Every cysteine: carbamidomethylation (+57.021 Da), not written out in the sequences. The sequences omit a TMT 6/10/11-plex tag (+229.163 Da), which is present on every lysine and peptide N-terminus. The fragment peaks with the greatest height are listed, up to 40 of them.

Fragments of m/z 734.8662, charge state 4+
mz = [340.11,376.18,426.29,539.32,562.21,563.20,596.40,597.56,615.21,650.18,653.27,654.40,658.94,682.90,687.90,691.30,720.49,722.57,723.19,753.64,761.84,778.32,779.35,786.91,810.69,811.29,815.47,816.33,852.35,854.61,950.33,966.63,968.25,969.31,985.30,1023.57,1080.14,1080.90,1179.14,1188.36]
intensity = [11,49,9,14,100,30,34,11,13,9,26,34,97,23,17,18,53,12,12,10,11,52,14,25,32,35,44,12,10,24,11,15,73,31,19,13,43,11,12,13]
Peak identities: y1 +K (376.18), y2 +W (562.21), y3 +E (691.30), y4 +S (778.32), y9++ (658.94), y11++ +QQ (786.91), y12++ +G (815.47), y15++ +PEL (985.30), b7 (968.25), b10++ +PEL (654.40), b11++ +G (682.90), b13++ +QQ (811.29), b16++ +PDV (966.63), b17++ +N (1023.57), b18++ +I (1080.14), b20++ +SE (1188.36), b4-H3PO4 (615.21), b7-H2O (950.33), b13-H3PO4++ (761.84), b20-H2O++ (1179.14), y2 M+1 (563.20), y4 M+1 (779.35), b7 M+1 (969.31)
Candidate peptides:
  QSST[+79.9663]PSAPELGQQPDVNISEWK | 35%
  QSS[+79.9663]TPSAPELGQQPDVNISEWK | 25%
  QS[+79.9663]STPSAPELGQQPDVNISEWK | 20%
  QSSTPS[+79.9663]APELGQQPDVNISEWK | 15%
Measured neutral mass: 2935.436 Da

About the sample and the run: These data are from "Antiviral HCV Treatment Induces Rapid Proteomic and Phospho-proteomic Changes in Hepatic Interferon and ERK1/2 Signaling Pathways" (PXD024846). The biological source of the sample is Homo sapiens. Sample conditions: material: liver biopsy; clinical group: chronic hepatitis C virus infection; treatment: before and after direct-acting antiviral therapy mixed in TMT plex. Measurements were performed with Orbitrap Fusion as the instrument. MS2 resolution: low (0.5 m/z tolerance).